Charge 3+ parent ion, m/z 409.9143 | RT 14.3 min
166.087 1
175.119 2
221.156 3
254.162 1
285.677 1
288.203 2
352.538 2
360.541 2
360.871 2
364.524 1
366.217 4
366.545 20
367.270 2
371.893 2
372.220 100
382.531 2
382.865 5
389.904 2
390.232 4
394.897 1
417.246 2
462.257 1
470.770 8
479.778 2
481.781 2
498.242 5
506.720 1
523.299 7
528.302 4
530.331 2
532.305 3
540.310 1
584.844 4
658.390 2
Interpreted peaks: 288.20 is y2; 417.25 is y3; 530.33 is y4; 658.39 is y5; 221.16 is b3^2+; 285.68 is b4^2+; 470.77 is b7^2+; 462.26 is b7-17^2+; 540.31 is b8-17^2+
First choice: RRKEQLERL
Assignment confidence: 0.90
Calculated monoisotopic mass: 1226.7208 Da; Bond coverage: 5 of 8; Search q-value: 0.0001; Protein match: DNA methyltransferase 1-associated protein 1 (DMAP1, Q9NPF5)

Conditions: Sample: Homo sapiens. Experimental condition: material: CD34-enriched hematopoietic progenitor cells from mobilized blood; clinical group: benign (no hematological malignancy); extract: HLA class I peptides (W6/32 immunoaffinity); method: nano-LC-MS/MS, Orbitrap Fusion Lumos, CID, positive. No digest: the peptides were measured without adding a protease. Frag. method: CID.